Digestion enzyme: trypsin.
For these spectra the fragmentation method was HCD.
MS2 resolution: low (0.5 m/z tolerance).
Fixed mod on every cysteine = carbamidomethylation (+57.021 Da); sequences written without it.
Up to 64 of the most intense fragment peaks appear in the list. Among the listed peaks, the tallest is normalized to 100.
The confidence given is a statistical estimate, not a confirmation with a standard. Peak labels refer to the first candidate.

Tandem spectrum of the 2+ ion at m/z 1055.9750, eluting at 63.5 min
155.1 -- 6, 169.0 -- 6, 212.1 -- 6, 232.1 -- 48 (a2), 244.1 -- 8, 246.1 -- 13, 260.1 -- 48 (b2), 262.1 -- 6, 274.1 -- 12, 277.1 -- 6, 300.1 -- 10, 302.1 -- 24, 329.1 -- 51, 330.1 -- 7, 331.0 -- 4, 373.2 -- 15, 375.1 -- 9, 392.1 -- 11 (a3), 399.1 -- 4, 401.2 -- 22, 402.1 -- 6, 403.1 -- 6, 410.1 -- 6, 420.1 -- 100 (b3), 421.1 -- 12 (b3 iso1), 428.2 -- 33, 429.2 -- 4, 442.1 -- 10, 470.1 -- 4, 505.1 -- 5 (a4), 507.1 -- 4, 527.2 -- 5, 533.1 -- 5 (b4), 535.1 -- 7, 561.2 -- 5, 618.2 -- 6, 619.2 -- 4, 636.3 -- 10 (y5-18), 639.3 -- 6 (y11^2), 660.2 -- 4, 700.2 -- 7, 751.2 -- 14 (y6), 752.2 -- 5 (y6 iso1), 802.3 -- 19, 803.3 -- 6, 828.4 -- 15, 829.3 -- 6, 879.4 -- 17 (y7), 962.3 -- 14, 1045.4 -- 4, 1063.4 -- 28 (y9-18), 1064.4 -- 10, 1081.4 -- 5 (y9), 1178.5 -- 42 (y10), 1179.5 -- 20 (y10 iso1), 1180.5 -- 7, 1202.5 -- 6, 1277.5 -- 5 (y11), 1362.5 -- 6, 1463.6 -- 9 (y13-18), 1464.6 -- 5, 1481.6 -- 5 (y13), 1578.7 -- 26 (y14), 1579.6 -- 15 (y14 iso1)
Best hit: CVCLPGFVPSDKPNYCTP (99%)
Chemical formula: C92H139N23O28S3 | Precursor error: +1.5 ppm | Bond coverage: 9 of 17 | Peptide ends: one end was not made by the enzyme | Order taken from the database: C1-V2, G6-F7, S10-D11, P13-P18